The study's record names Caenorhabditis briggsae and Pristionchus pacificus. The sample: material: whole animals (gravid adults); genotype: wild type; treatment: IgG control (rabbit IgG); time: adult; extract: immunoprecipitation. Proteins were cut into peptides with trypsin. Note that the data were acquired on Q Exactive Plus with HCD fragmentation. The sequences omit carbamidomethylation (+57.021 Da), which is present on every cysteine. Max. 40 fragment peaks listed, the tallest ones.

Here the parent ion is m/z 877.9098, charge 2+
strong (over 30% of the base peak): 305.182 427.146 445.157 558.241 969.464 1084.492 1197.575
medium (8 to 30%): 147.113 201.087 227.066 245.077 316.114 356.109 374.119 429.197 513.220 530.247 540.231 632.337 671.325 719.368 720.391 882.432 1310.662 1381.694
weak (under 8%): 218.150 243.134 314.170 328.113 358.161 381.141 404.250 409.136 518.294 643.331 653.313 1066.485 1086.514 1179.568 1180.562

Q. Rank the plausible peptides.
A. {"EDEALLDSYSNNVSAK": 0.99}

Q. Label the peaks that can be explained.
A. y_1+ (147.113), y_2+ (218.150), y_3+ (305.182), y_4+ (404.250), y_5+ (518.294), y_6+ (632.337), y_7+ (719.368), y_8+ (882.432), y_9+ (969.464), y_10+ (1084.492), y_11+ (1197.575), y_12+ (1310.662), y_13+ (1381.694), b_2+ (245.077), b_3+ (374.119), b_4+ (445.157), b_5+ (558.241), b_6+ (671.325), y_10-H2O+ (1066.485), y_11-H2O+ (1179.568), b_2-H2O+ (227.066), b_3-H2O+ (356.109), b_4-H2O+ (427.146), b_5-H2O+ (540.231), b_6-H2O+ (653.313), a_5+ (530.247), a_6+ (643.331), EA internal (201.087), EAL internal (314.170), DEA internal (316.114), DEAL internal (429.197)

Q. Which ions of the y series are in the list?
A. y1, y2, y3, y4, y5, y6, y7, y8, y9, y10, y11, y12 and y13.